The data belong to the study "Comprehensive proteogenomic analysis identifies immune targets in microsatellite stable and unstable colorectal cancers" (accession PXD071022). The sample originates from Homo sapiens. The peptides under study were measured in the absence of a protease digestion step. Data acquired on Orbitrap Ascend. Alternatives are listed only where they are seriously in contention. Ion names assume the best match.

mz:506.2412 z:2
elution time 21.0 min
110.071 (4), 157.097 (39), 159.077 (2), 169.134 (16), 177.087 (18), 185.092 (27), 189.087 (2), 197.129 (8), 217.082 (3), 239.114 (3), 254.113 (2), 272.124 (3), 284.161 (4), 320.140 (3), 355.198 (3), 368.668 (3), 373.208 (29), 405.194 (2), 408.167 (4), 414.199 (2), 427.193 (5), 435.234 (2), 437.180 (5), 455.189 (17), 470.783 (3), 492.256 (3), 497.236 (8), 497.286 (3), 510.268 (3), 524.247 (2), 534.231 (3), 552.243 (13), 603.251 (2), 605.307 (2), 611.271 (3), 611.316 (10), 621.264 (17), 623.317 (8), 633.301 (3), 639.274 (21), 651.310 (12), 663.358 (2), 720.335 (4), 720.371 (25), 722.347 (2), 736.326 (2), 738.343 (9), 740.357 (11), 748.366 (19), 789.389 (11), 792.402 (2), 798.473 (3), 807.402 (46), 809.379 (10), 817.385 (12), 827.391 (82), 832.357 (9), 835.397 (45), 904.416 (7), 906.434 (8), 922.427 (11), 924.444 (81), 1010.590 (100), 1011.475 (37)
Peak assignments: 177.087: y2 +SA | 373.208: y4 +PV | 510.268: y5 +H | 611.316: y6 +T | 740.357: y7 +E | 827.391: y8 +S | 414.199: y8++ | 924.444: y9 +P | 185.092: b2 +SP | 272.124: b3 +S | 639.274: b6 +ETH | 320.140: b6++ | 736.326: b7 +P | 368.668: b7++ | 835.397: b8 +V | 922.427: b9 +S | 159.077: y2-H2O | 355.198: y4-H2O | 492.256: y5-H2O | 722.347: y7-H2O | 809.379: y8-H2O | 405.194: y8-H2O++ | 906.434: y9-H2O | 254.113: b3-H2O | 621.264: b6-H2O | 817.385: b8-H2O | 904.416: b9-H2O | 157.097: a2 | 807.402: a8 | 497.236: parent-H2O++ | 1011.475: parent | 169.134: int PV-CO | 189.087: int SE-CO | 197.129: int PV | 217.082: int SE | 239.114: int TH | 284.161: int PVS | 435.234: int THPV | 455.189: int SETH | 552.243: int PSETH | 110.071: imm H
Interpretation: SPSETHPVSA 0.99
Calculated monoisotopic mass: 1010.4669 Da; Explained intensity: 72%; Cleavages seen: 9 of 9; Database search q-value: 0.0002; Source protein: Rab11 family-interacting protein 1 (RAB11FIP1, Q6WKZ4); Residues: 1154-1163; Precursor neutral mass: 1010.468 Da; Order taken from the database: none